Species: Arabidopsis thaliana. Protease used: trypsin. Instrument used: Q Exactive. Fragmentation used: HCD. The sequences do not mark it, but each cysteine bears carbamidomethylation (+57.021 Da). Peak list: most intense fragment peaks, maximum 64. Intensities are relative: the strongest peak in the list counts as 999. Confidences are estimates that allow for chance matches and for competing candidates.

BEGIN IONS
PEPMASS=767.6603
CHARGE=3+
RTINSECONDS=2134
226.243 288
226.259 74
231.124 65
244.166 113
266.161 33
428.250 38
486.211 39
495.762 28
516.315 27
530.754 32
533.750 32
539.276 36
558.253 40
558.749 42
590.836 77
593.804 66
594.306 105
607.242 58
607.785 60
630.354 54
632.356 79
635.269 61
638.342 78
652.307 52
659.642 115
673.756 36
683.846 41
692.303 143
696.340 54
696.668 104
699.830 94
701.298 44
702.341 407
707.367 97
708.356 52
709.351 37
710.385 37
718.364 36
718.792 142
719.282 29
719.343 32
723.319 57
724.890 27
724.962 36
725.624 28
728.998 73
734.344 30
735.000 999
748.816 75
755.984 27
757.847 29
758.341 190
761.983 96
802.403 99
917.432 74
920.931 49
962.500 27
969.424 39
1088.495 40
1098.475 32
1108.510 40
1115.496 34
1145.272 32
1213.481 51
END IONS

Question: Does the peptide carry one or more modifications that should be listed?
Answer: Yes - phosphorylation on S6 and phosphorylation on S10.

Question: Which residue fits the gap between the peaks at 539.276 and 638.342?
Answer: The separation is 99.066, consistent with valine (V) at residue mass 99.068.

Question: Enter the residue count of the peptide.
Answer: A total of 20 residues.

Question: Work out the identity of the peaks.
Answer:
244.166 y2
516.315 y5
630.354 y6
802.403 y8
917.432 y9
1213.481 y11
607.242 y11++
748.816 y14++
724.962 y19+++
266.161 b2
539.276 b4
638.342 b5
1088.495 b9
1115.496 y11-H3PO4
558.253 y11-H3PO4++
607.785 y12-H3PO4++
699.830 y14-H3PO4++
969.424 y18-H3PO4++
707.367 b6-H3PO4
486.211 b8-H2O++
495.762 b9-H3PO4++
701.298 b12-H3PO4++
735.000 parent-H3PO4+++
761.983 parent-NH3+++
558.749 y11-H3PO4++ isotope

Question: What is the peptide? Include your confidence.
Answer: KHCIVS(ph)PSVS(ph)EDGDNGSKPK
Conf.: 99%